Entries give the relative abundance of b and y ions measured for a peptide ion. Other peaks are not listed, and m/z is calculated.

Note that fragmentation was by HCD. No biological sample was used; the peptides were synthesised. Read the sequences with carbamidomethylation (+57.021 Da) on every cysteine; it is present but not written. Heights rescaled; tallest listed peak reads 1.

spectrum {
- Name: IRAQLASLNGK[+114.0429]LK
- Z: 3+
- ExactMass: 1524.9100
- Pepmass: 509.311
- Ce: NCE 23
m/z          intensité    attribution
--------------------------------------
147.113      0.070        y1
235.148      0.040        b4^2
260.197      0.060        y2
270.192      0.020        b2
280.182      0.020        y4^2
291.690      0.180        b5^2
327.208      0.360        b6^2
337.203      0.030        y5^2
370.724      0.440        b7^2
393.745      0.030        y6^2
427.266      0.120        b8^2
437.261      0.050        y7^2
469.288      0.250        b4
484.288      0.060        b9^2
502.335      0.070        y3
559.356      0.220        y4
582.372      0.560        b5
653.409      0.600        b6
673.399      0.220        y5
740.441      1.000        b7
786.483      0.050        y6
853.525      0.190        b8
873.515      0.090        y7
944.552      0.030        y8
}

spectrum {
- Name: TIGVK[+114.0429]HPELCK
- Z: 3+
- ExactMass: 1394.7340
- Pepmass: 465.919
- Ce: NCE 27
m/z          intensité    attribution
--------------------------------------
147.113      0.030        y1
215.139      0.100        b2
307.143      0.030        y2
323.665      0.040        y5^2
420.228      0.020        y3
513.263      0.100        y7^2
549.270      0.020        y4
562.798      0.080        y8^2
591.308      1.000        y9^2
646.323      0.150        y5
647.850      0.050        y10^2
783.382      0.090        y6
1025.520     0.020        y7
}

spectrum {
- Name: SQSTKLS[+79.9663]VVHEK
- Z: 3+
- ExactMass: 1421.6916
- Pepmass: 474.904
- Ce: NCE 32
m/z          intensité    attribution
--------------------------------------
147.113      0.600        y1
207.111      0.070        y3^2
216.098      1.000        b2
276.155      0.450        y2
303.130      0.100        b3
413.214      0.770        y3
446.220      0.090        y7^2
510.268      0.220        y8^2
512.283      0.470        y4
560.792      0.180        y9^2
604.308      0.760        y10^2
778.349      0.280        y6
891.434      0.100        y7
}

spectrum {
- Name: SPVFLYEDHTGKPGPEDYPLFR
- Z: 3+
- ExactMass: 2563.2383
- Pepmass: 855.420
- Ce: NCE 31
m/z          intensité    attribution
--------------------------------------
175.119      0.120        y1
185.092      0.350        b2
284.160      0.440        b3
431.229      0.260        b4
518.759      0.110        y8^2
532.324      0.110        y4
544.313      0.130        b5
595.796      0.260        y10^2
659.843      0.030        y11^2
687.838      0.030        b12^2
688.354      0.070        y12^2
695.388      0.560        y5
738.878      0.070        y13^2
807.407      0.250        y14^2
810.414      0.120        y6
836.419      0.040        b7
864.921      0.120        y15^2
929.442      0.140        y16^2
939.457      0.040        y7
951.446      0.030        b8
1010.974     0.370        y17^2
1036.510     0.140        y8
1067.516     0.290        y18^2
1088.505     0.030        b9
1093.531     0.140        y9
1141.050     0.380        y19^2
1190.584     1.000        y10
1318.679     0.030        y11
1374.669     0.040        b12
1375.700     0.130        y12
1476.748     0.060        y13
}

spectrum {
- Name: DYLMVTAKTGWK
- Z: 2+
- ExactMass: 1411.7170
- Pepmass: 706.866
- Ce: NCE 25
m/z          intensité    attribution
--------------------------------------
147.113      0.130        y1
279.098      0.770        b2
333.192      0.040        y2
390.214      0.050        y3
392.182      1.000        b3
445.758      0.060        y8^2
491.261      0.190        y4
511.279      0.290        y9^2
523.222      0.420        b4
567.821      0.590        y10^2
619.356      0.130        y5
622.291      0.210        b5
649.352      0.210        y11^2
690.393      0.270        y6
723.338      0.070        b6
791.441      0.950        y7
794.375      0.020        b7
890.509      0.780        y8
1021.550     0.630        y9
1080.539     0.020        b10
1134.634     0.130        y10
1266.619     0.040        b11
}

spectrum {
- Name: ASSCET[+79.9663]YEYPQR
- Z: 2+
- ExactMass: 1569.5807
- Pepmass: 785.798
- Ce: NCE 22
m/z          intensité    attribution
--------------------------------------
175.119      0.060        y1
400.230      1.000        y3
535.182      0.080        b5
563.294      0.470        y4
663.247      0.100        y9^2
692.336      0.280        y5
706.763      0.250        y10^2
855.400      0.120        y6
879.259      0.040        b7
1008.302     0.210        b8
1036.414     0.090        y7
1165.456     0.090        y8
1171.365     0.230        b9
}